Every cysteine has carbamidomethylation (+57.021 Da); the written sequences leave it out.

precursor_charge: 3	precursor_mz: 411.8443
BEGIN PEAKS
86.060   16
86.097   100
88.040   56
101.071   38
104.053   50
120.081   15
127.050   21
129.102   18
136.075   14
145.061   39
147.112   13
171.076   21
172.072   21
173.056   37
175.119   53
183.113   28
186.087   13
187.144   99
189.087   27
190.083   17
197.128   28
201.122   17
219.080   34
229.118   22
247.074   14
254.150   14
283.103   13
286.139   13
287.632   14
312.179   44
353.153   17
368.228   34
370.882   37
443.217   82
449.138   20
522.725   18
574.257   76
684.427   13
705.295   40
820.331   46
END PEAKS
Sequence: DGQLDMMMHR (firm)
Mods: none; Calculated mass: 1232.5100 Da; Precursor mass error: +0.8 ppm; Intensity explained: 64%; Cleavages seen: 7 of 9; Protein match: Lysosomal alpha-mannosidase (manA, P34098); Measured neutral mass: 1232.511 Da; Residues the ladder does not order: D1-G2, Q3-L4
Fragment annotation: 86.097: imm. L/I, 88.040: a1, 101.071: imm. Q, 104.053: imm. M, 145.061: a2, 173.056: b2, 175.119: y1, 186.087: GQ internal, 201.122: LD-CO internal, 219.080: DM-CO internal, 229.118: LD internal, 247.074: DM internal, 283.103: b3-H2O, 287.632: y4(2+), 312.179: y2, 353.153: y5(2+), 443.217: y3, 522.725: y8-NH3(2+), 574.257: y4, 705.295: y5, 820.331: y6

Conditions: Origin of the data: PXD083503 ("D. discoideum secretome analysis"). The origin of the sample is Dictyostelium discoideum. The study asks which proteins starved Dictyostelium discoideum amoebae secrete, to list candidate bacteriolytic effectors acting against Pseudomonas aeruginosa. Secreted proteins from a cell-free supernatant of starved cells were identified by LC-MS/MS in a single run. Sample conditions: material: culture supernatant (secretome); treatment: starvation; time: 6 h; medium: phosphate buffer-sorbitol with 100 µM CaCl2. The digesting enzyme was trypsin. The instrument used was Q Exactive.